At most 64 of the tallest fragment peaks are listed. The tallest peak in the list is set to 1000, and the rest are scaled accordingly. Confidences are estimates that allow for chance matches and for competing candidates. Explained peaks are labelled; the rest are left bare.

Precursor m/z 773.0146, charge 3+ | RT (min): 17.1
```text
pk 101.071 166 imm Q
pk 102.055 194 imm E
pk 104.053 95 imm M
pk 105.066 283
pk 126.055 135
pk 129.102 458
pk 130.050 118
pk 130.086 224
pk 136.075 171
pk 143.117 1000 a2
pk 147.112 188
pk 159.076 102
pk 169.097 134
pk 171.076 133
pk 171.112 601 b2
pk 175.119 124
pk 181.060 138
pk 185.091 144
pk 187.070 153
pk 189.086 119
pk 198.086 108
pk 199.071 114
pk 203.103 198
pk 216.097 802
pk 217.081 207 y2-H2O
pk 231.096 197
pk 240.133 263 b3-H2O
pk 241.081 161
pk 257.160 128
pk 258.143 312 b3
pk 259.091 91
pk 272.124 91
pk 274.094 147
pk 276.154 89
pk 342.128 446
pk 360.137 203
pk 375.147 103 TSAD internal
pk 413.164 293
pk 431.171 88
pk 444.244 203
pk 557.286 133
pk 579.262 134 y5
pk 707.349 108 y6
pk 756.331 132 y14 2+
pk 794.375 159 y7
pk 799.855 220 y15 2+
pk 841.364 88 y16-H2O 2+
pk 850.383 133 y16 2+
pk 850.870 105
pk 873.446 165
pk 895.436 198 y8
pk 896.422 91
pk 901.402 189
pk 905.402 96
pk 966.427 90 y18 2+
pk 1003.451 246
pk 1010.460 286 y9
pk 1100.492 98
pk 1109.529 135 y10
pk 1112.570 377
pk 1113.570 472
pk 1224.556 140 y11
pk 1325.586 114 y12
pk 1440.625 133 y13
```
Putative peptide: GLSQMTTSADTDVDTSKDKTES - very strong, 99%
Modifications: none
Monoisotopic mass: 2316.0275 Da
Intensity explained: 39%
Protein: Beta-adducin (ADD2, P35612)
Taxon: Homo sapiens
Measured neutral mass: 2316.022 Da
Order not shown by the fragments: G1-L2, M5-T6, D18-S22

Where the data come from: The sample under study is from Homo sapiens. Sample conditions: run type: fraction series; material: post-mortem brain tissue; clinical group: dementia; fraction: ERLIC fraction 17. The data were collected using HCD fragmentation.